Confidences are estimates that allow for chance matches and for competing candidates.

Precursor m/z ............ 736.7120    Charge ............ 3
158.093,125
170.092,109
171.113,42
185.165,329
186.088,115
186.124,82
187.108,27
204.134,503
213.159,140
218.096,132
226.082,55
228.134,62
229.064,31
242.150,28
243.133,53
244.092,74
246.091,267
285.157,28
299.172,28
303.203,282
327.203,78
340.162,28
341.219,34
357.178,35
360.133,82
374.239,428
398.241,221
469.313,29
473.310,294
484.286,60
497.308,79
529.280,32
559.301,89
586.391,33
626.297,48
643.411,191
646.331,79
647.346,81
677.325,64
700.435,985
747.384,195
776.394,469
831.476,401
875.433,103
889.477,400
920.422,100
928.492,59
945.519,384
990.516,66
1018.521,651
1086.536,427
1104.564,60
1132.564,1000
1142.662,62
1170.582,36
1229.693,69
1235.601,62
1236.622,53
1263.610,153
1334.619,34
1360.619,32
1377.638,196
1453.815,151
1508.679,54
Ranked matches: {"VIDRYELENMNMGGIVAVGK": "99%"}
Mods: none
Calculated mass: 2207.1079 Da
Matched intensity: 77%
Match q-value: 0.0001
Source protein: Probable cytosol aminopeptidase (pepA, A0A060HHF3)
Taxon: Nitrososphaera viennensis
Observed mass: 2207.114 Da
Order taken from the database: V1-I2, D3-R4, G19-K20
Peaks accounted for: 171.113 [internal-GI] | 185.165 [a2] | 186.124 [y2-H2O] | 187.108 [y2-NH3] | 204.134 [y2] | 213.159 [b2] | 218.096 [internal-NM-CO] | 226.082 [internal-EN-H2O] | 228.134 [internal-GGI] | 243.133 [internal-EL] | 244.092 [internal-EN] | 246.091 [internal-NM] | 303.203 [y3] | 327.203 [internal-GGIV] | 341.219 [internal-GIVA] | 357.178 [internal-LEN] | 360.133 [internal-NMN] | 374.239 [y4] | 473.310 [y5] | 484.286 [b4] | 586.391 [y6] | 643.411 [y7] | 647.346 [b5] | 700.435 [y8] | 776.394 [b6] | 831.476 [y9] | 889.477 [b7] | 928.492 [y10-NH3] | 945.519 [y10] | 1018.521 [b8] | 1104.564 [precursor²⁺] | 1132.564 [b9] | 1235.601 [a10] | 1263.610 [b10] | 1360.619 [b11-NH3] | 1377.638 [b11] | 1508.679 [b12]

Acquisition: This sample is of Nitrososphaera viennensis EN76 origin. Conditions of this sample: strain: EN76; material: cells; treatment: copper limitation (TETA chelator); time: 13 days; extract: TRIzol protein extract. For digestion, trypsin was used. Note that the instrument was Q Exactive Plus. Note that fragments of known charge are reported as if singly charged.